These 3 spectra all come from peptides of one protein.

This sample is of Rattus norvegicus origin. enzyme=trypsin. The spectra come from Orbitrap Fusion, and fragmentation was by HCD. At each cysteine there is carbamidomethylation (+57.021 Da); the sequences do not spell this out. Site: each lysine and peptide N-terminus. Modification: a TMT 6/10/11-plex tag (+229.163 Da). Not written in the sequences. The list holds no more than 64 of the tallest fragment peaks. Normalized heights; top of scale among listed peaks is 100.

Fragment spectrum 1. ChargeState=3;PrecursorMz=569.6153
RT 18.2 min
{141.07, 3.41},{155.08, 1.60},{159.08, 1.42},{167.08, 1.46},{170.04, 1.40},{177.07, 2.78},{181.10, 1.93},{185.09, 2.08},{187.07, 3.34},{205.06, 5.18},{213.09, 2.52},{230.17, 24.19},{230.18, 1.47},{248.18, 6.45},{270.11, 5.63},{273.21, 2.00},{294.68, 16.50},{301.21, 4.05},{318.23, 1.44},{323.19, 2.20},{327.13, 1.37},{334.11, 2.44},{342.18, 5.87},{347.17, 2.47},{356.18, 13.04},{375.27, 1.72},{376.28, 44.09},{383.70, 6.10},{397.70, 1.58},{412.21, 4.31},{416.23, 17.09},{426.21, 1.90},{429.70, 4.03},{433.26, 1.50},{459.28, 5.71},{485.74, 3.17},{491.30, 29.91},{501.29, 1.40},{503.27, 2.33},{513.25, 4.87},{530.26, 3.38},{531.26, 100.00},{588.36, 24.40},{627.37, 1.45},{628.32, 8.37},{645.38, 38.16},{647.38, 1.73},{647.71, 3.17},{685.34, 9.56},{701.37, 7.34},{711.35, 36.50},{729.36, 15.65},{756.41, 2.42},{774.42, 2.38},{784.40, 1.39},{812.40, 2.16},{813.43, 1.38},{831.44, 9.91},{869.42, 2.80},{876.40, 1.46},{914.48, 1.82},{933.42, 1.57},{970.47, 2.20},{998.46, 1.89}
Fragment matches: y1 376.28, y2 491.30, y3 588.36, y3 2+ 294.68, y4 645.38, y4 2+ 323.19, y5 774.42, y6 831.44, b1 301.21, b2 416.23, b3 531.26, b4 628.32, b5 729.36, b6 876.40, b7 933.42, y4-H2O 627.37, y5-H2O 756.41, y6-H2O 813.43, y7-CH4SO 914.48, b3-H2O 513.25, b5-H2O 711.35, b6-CH4SO 812.40, b7-CH4SO 869.42, b8-CH4SO 998.46, a1 273.21, a3 503.27, a5 701.37, int GP 155.08, int GE-CO 159.08, int M(+15.99)G-CO 177.07, int DP-CO 185.09, int GE 187.07, int M(+15.99)G 205.06, int DP 213.09, int GPD 270.11, int M(+15.99)GE 334.11, whole tag 230.17
Peptide call: ADDPTM(+15.99)GEGPDK
Est. probability: 99%
Competing matches: none in contention

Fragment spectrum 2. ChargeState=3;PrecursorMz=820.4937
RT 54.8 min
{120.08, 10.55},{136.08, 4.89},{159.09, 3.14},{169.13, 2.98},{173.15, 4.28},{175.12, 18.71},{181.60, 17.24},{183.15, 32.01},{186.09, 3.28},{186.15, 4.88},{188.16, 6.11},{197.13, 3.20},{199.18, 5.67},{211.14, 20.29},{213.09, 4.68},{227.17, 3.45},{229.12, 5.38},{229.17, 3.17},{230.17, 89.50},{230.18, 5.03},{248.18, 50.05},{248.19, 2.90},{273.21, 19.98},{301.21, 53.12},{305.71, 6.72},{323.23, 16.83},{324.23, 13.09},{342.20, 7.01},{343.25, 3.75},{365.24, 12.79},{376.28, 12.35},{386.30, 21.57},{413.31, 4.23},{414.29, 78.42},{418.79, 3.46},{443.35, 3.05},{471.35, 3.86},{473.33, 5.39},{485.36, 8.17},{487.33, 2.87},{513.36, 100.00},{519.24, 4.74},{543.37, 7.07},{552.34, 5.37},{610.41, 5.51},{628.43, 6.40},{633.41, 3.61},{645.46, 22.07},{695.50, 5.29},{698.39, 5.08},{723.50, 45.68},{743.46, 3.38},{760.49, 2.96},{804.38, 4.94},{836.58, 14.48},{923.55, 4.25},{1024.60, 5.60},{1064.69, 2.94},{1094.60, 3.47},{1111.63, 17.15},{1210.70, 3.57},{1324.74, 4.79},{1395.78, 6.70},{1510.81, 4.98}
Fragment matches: y1 175.12, y3 645.46, y3 2+ 323.23, y4 760.49, y5 923.55, y6 1024.60, y7 1111.63, y8 1210.70, y9 1324.74, y10 1395.78, y10 2+ 698.39, y11 1510.81, b1 301.21, b2 414.29, b3 513.36, b4 610.41, b5 723.50, b6 836.58, b8 1064.69, y3-NH3 628.43, y4-NH3 743.46, y7-NH3 1094.60, a1 273.21, a2 386.30, a3 485.36, a5 695.50, int VP-CO 169.13, int PI-CO 183.15, int AN 186.09, int VP 197.13, int IL-CO 199.18, int PI 211.14, int IL 227.17, int LD 229.12, int PIL 324.23, int LLD 342.20, int KI-CO 443.35, int KI 471.35, int PILLD 552.34, immonium Y 136.08, whole tag 230.17
Peptide call: AIVPILLDANVSTYDKIR
Est. probability: 99%
Competing matches: none in contention

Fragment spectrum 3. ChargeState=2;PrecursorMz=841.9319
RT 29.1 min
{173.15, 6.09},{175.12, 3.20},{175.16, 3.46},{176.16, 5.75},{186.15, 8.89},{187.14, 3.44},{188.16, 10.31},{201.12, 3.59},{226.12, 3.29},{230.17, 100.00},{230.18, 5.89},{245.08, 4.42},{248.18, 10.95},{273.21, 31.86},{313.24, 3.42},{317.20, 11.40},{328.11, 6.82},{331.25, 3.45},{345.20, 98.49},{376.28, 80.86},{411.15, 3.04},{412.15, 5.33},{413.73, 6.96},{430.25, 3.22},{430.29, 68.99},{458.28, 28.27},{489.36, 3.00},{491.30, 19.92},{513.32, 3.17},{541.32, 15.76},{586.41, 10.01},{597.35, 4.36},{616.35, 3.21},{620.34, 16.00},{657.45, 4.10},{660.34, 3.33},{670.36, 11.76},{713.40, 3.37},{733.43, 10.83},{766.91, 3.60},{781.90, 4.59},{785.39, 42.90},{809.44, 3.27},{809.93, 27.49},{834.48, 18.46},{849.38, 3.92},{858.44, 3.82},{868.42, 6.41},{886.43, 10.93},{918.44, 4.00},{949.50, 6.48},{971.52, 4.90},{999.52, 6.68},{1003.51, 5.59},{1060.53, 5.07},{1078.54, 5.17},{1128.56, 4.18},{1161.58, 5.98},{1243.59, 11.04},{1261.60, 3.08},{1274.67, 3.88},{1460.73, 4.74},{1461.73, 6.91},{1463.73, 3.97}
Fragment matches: y1 376.28, y2 491.30, y3 620.34, y4 733.43, y5 834.48, y6 949.50, y7 1078.54, b1 345.20, b2 458.28, b5 849.38, y7-H2O 1060.53, y8-CH4SO 1161.58, y9-CH4SO 1274.67, b3-CH4SO 541.32, b4-CH4SO 670.36, b5-CH4SO 785.39, b6-CH4SO 886.43, b7-CH4SO 999.52, b8-CH4SO 1128.56, b9-CH4SO 1243.59, a1 317.20, a2 430.29, precursor-CH4SO 2+ 809.93, int ED 245.08, whole tag 230.17
Peptide call: DIM(+15.99)EDTIEDK
Est. probability: 99%
Competing matches: none in contention

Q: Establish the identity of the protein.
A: Syntaxin-binding protein 1 (Stxbp1, P61765).

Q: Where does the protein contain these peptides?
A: ADDPTMGEGPDK (214-225), AIVPILLDANVSTYDKIR (389-406), DIMEDTIEDK (484-493).

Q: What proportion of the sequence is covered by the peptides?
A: 7% (40 of 594 residues).